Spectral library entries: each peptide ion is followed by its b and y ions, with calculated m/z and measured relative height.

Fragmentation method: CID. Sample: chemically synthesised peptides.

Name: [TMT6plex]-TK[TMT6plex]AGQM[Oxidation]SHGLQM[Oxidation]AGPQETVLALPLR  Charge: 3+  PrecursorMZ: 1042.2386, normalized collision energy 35
{385.256, 43} y3
{498.340, 29} y4
{569.377, 29} y5
{658.363, 43} b8++
{682.461, 29} y6
{686.874, 29} b9++
{743.416, 43} b10++
{807.445, 57} b11++
{880.963, 57} b12++
{882.577, 29} y8
{905.498, 14} y17++
{916.482, 86} b13++
{944.593, 57} b5
{974.028, 29} y18++
{993.519, 57} b15++
{1011.620, 43} y9
{1017.544, 29} y19++
{1091.628, 14} b6
{1122.069, 29} b17++
{1178.660, 14} b7
{1222.127, 29} b19++
{1236.731, 57} y11
{1278.669, 43} b20++
{1293.753, 100} y12
{1314.188, 71} b21++
{1315.719, 29} b8
{1364.790, 57} y13
{1370.730, 86} b22++
{1475.798, 29} b24++
{1485.825, 43} b10
{1511.825, 29} y14
{1639.884, 14} y15
{1809.989, 29} y17

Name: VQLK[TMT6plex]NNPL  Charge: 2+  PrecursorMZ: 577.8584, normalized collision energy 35
{228.134, 12} b2
{229.155, 61} y2
{341.218, 4} b3
{343.198, 8} y3
{349.742, 6} b4++
{406.763, 5} b5++
{407.753, 2} y5++
{457.241, 10} y4
{463.785, 42} b6++
{512.311, 58} b7++
{528.324, 26} y7++
{698.476, 19} b4
{812.519, 14} b5
{814.498, 16} y5
{926.562, 100} b6
{927.582, 71} y6

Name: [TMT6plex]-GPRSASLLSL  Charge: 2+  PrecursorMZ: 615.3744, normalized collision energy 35
{219.134, 7} y2
{287.192, 2} b1
{332.218, 2} y3
{349.711, 1} b5++
{384.244, 2} b2
{393.227, 7} b6++
{449.769, 25} b7++
{506.311, 93} b8++
{540.346, 19} b3
{549.827, 100} b9++
{698.415, 1} b5
{785.447, 4} b6
{898.531, 20} b7
{943.557, 4} y9
{1011.615, 24} b8
{1098.647, 3} b9

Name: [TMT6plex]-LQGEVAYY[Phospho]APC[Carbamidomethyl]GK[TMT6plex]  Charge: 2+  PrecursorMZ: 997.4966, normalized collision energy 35
{343.254, 14} b1
{376.276, 9} y1
{433.297, 24} y2
{471.313, 20} b2
{528.334, 11} b3
{593.328, 6} y3
{619.778, 1} y8++
{657.377, 70} b4
{690.381, 100} y4
{756.445, 78} b5
{761.418, 51} y5
{762.344, 22} y11++
{826.373, 5} y12++
{827.482, 69} b6
{990.546, 9} b7
{1004.447, 9} y6
{1167.511, 37} y7
{1233.575, 32} b8
{1238.548, 57} y8
{1304.613, 46} b9
{1337.616, 25} y9
{1401.665, 2} b10
{1466.659, 1} y10
{1523.680, 16} y11
{1561.696, 6} b11
{1618.717, 7} b12

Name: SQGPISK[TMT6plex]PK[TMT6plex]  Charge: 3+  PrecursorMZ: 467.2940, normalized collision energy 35
{216.098, 10} b2
{237.168, 2} y2++
{273.119, 3} b3
{370.172, 2} b4
{376.276, 17} y1
{415.797, 9} y3++
{459.313, 17} y4++
{473.328, 53} y2
{483.256, 2} b5
{512.803, 2} b8++
{515.855, 1} y5++
{564.381, 14} y6++
{570.288, 2} b6
{592.892, 100} y7++

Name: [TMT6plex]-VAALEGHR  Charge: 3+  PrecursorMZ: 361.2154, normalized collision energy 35
{156.593, 5} y2++
{175.119, 11} y1
{185.103, 12} y3++
{249.625, 9} y4++
{306.167, 17} y5++
{312.178, 9} y2
{329.239, 3} b1
{341.685, 3} y6++
{369.199, 62} y3
{400.276, 12} b2
{454.264, 6} b7++
{471.313, 100} b3
{498.242, 61} y4
{584.397, 42} b4
{611.326, 3} y5
{713.440, 5} b5

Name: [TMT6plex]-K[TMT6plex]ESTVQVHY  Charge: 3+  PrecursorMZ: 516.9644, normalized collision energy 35
{182.081, 2} y1
{319.140, 16} y2
{358.739, 5} b2++
{402.255, 3} b3++
{417.211, 2} y7++
{418.208, 3} y3
{452.779, 5} b4++
{481.733, 5} y8++
{502.313, 25} b5++
{566.342, 55} b6++
{615.877, 100} b7++
{684.406, 14} b8++
{833.415, 2} y7

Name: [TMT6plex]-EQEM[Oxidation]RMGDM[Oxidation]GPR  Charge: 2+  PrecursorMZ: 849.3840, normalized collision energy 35
{476.229, 75} y4
{616.314, 12} b3
{670.281, 12} y11++
{1222.539, 100} b8

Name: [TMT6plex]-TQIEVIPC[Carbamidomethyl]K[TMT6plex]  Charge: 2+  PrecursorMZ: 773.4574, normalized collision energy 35
{331.218, 4} b1
{376.276, 10} y1
{459.276, 13} b2
{536.306, 3} y2
{544.323, 6} y7++
{572.361, 10} b3
{633.359, 100} y3
{701.403, 34} b4
{746.443, 23} y4
{800.472, 45} b5
{845.512, 12} y5
{913.556, 61} b6
{974.554, 15} y6
{1087.638, 8} y7
{1170.639, 2} b8
{1215.697, 4} y8